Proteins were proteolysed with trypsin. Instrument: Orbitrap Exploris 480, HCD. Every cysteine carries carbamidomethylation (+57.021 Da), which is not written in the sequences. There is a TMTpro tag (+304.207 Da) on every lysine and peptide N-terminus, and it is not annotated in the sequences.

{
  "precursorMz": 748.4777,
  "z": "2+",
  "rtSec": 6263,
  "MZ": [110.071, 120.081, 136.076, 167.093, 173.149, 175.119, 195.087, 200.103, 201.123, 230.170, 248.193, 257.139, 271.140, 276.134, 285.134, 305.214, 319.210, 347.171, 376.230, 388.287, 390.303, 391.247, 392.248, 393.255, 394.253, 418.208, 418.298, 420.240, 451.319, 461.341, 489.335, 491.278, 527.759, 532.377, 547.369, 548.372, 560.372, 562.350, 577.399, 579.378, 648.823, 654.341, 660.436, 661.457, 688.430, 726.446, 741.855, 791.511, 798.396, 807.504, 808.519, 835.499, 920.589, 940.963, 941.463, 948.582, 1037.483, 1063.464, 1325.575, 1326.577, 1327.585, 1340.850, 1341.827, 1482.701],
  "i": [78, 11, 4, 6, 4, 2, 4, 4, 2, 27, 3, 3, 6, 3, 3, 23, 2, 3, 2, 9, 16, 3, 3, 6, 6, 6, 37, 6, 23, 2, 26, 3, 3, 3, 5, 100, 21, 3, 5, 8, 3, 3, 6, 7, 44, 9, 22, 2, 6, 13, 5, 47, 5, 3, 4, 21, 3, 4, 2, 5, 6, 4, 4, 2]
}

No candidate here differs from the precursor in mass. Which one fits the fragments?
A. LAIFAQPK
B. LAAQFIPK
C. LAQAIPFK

B fits best.

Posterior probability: 0.99
Matched peaks: 120.081 imm(F), 200.103 int AQ, 271.140 int AAQ, 276.134 int QF, 305.214 intact tag, 347.171 int AQF, 390.303 a1, 418.208 int AAQF, 418.298 b1, 451.319 y1, 461.341 a2, 489.335 b2, 532.377 a3, 548.372 y2, 560.372 b3, 660.436 a4, 661.457 y3, 688.430 b4, 807.504 a5, 808.519 y4, 835.499 b5, 920.589 a6, 948.582 b6